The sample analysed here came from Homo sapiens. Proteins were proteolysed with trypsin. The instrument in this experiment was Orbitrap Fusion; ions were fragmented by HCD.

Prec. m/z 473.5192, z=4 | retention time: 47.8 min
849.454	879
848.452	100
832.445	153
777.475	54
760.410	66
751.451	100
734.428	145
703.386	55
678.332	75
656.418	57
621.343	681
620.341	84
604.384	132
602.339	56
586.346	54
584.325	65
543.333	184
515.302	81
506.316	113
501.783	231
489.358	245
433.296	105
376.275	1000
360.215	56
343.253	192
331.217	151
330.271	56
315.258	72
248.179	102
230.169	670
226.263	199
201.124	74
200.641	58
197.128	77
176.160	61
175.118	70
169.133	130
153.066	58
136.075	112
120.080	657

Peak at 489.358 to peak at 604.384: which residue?
The gap amounts to 115.026; the matching residue is aspartate (D) at residue mass 115.027.

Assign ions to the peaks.
120.080 = immonium F, 230.169 = cleaved tag, 331.217 = b1, 376.275 = y1, 489.358 = y2, 515.302 = b3, 584.325 = b4-H2O, 602.339 = b4, 604.384 = y3, 703.386 = b5, 734.428 = y4-NH3, 751.451 = y4, 760.410 = b6

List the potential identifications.
[TMT6plex]-TPSSTGPSPVFDIK[TMT6plex] [0.99]